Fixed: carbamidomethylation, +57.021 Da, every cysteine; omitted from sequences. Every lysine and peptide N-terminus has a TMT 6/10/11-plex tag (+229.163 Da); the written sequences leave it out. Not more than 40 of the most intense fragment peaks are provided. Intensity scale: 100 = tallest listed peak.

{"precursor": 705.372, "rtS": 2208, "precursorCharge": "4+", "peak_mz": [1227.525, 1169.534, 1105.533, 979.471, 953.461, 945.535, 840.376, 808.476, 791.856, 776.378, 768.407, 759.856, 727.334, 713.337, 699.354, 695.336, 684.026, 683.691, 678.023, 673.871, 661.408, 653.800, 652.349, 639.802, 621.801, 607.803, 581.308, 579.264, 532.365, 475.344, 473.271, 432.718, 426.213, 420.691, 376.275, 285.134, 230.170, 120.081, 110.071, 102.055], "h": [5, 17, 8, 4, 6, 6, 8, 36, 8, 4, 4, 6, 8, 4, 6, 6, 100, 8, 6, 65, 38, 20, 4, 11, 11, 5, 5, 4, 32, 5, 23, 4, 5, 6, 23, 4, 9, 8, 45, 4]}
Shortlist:
- TSAYTEQVAAGDLHANLDIDQK 0.60
Precursor neutral mass: 2817.459 Da
Peak labels: imm(H) (110.07), y(1) (376.28), whole tag (230.17), imm(E) (102.06), b(4) (652.35)

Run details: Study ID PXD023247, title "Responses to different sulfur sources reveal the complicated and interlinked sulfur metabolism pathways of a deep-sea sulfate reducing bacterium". Organism: Oceanidesulfovibrio marinus. The sample: run type: fraction series; strain: CS1; material: cells. The digest was prepared with trypsin. Recorded with HCD fragmentation (instrument: Q Exactive Plus).